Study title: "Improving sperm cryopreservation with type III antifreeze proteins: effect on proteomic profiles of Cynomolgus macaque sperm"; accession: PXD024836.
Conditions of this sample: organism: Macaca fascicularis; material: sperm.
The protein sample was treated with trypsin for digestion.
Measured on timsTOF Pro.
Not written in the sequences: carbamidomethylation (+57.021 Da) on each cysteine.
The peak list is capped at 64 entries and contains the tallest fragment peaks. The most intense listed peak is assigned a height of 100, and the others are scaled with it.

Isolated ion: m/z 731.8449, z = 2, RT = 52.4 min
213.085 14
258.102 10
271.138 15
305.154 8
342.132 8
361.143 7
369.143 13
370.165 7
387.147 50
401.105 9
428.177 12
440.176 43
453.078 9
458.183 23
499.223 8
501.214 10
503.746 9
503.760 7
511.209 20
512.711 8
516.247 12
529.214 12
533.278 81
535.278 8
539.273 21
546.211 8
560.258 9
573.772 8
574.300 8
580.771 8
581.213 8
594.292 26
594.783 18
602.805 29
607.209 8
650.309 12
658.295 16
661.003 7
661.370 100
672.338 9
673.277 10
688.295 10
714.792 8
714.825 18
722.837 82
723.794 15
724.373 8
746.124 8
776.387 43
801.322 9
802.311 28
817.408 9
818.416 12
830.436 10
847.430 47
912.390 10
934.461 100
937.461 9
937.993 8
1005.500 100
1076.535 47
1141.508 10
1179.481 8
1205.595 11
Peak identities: 533.278 [y4] | 661.370 [y5] | 776.387 [y6] | 847.430 [y7] | 934.461 [y8] | 1005.500 [y9] | 1076.535 [y10] | 602.805 [y11++] | 387.147 [b3] | 458.183 [b4] | 529.214 [b5] | 802.311 [b8] | 1141.508 [b11] | 305.154 [y2-NH3] | 516.247 [y4-NH3] | 594.292 [y11-NH3++] | 440.176 [b4-H2O] | 511.209 [b5-H2O] | 912.390 [b9-H2O] | 722.837 [p-H2O++] | 271.138 [internal QAA]
Proposed sequence: EEQAASADKPNFR 99%
Mods: none
Formula: C61H95N19O23
Theoretical neutral mass: 1461.6848 Da
Mass error: -6.5 ppm
Share of listed intensity explained: 67%
Cleavages seen: 9 of 12
Termini: one end was not made by the enzyme